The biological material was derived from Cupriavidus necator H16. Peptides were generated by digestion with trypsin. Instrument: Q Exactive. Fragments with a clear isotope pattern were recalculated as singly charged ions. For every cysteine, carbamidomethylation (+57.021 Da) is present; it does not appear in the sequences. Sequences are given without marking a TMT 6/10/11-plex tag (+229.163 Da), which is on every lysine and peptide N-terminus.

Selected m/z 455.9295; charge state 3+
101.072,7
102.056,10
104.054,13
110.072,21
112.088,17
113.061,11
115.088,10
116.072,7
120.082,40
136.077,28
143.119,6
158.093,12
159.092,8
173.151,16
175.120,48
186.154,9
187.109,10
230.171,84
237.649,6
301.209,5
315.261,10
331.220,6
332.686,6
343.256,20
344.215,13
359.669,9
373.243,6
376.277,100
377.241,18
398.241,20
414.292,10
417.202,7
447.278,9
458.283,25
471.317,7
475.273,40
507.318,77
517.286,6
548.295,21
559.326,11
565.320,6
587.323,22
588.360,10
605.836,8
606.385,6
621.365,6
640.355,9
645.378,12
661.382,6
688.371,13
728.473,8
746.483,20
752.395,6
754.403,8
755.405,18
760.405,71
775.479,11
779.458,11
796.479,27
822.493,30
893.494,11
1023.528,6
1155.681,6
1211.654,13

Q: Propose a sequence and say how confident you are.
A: TGSLGDVMK
Confidence in the match: 90%

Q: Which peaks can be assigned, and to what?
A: {"104.054": "M immonium", "230.171": "intact tag", "331.220": "b(1)", "376.277": "y(1)", "447.278": "a(3)", "475.273": "b(3)", "507.318": "y(2)", "588.360": "b(4)", "606.385": "y(3)", "645.378": "b(5)", "760.405": "b(6)"}
Likely interfering peptide: LDETISFRR (3+, m/z 455.93): y(1) 175.120, b(2) 458.283, y(4) 565.320, b(3) 587.323, b(4) 688.371, y(6) 779.458, y(8) 1023.528